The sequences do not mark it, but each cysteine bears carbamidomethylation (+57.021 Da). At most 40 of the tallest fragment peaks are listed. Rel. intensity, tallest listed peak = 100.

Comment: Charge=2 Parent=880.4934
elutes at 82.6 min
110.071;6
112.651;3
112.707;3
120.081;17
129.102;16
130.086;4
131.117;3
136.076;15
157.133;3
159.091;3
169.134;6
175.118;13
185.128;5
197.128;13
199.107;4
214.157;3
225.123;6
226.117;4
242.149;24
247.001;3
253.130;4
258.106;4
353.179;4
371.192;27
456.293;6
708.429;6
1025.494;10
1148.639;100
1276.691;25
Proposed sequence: IQEIQPTFTVFPALR
Confidence: 90%
PTMs: none | Chemical formula: C83H130N20O22 | Monoisotopic mass: 1758.9669 Da | Matched intensity: 72% | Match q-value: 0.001 | From protein: UDP-glucuronosyltransferase 2B19 (100577140, A0A7M7GAH4) | Location: 110-124 | Protein's organism: Apis mellifera | Measured neutral mass: 1758.972 Da
Identified fragments:
1148.64  y10
371.19  b3
1276.69  y11
242.15  b2
120.08  immonium F
175.12  y1
456.29  y4
225.12  b2-NH3
185.13  int. AL
199.11  int. PT
353.18  b3-H2O
226.12  int. QP
258.11  int. QE
157.13  int. AL-CO
214.16  a2

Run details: The material is from Apis mellifera. The study asks why honey bees selected for royal jelly production raise far more queens, focusing on sensory differences in nurse bees. Antennal proteomes of nurse bees from unselected Italian bees and royal jelly bees (3 colonies each) were compared by label-free quantification. Protease for the digest: trypsin. Instrument: Q Exactive.